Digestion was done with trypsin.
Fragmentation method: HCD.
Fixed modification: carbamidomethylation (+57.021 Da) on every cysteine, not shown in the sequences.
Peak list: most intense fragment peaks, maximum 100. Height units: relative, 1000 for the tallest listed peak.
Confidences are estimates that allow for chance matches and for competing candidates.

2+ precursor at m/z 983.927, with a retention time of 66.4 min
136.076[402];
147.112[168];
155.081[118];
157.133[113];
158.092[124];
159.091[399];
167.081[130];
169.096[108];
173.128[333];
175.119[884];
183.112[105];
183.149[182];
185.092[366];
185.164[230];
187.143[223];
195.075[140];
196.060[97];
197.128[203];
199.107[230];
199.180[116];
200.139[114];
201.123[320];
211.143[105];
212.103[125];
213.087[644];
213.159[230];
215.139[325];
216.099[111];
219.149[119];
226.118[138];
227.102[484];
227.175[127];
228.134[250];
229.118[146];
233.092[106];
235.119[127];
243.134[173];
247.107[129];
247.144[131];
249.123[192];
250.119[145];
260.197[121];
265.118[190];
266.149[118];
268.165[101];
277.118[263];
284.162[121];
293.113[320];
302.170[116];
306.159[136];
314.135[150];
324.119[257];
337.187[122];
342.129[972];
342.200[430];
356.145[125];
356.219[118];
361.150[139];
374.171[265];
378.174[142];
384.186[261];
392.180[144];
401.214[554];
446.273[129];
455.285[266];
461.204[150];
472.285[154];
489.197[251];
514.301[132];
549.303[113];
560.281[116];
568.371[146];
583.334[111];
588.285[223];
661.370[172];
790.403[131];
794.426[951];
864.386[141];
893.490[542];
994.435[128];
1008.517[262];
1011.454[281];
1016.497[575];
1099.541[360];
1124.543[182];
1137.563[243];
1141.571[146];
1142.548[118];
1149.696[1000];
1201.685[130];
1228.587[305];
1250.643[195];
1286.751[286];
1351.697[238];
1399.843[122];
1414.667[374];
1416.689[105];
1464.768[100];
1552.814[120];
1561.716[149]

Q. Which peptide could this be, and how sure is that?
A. DPEFWEM[+15.9949]PEEFLPER, probability 99%

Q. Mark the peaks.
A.
b3 342.129
y1 175.119
b2 213.087
y8 1016.497
y3 401.214
imm. W 159.091
y11-CH4SO 1414.667
a2 185.092
y9-CH4SO 1099.541
y10-CH4SO 1228.587
int. PEF 374.171
y3-NH3 384.186
b3-H2O 324.119
b4 489.197
y5 661.370
a4 461.204
a3 314.135
b2-H2O 195.075
y4 514.301
y6 790.403
int. PEE 356.145
y1-NH3 158.092

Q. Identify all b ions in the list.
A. b2, b3 and b4.

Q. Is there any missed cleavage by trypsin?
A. None.

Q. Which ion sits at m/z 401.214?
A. For m/z 401.214, the assignment is y3: the last 3 residues (PER), charge 1+.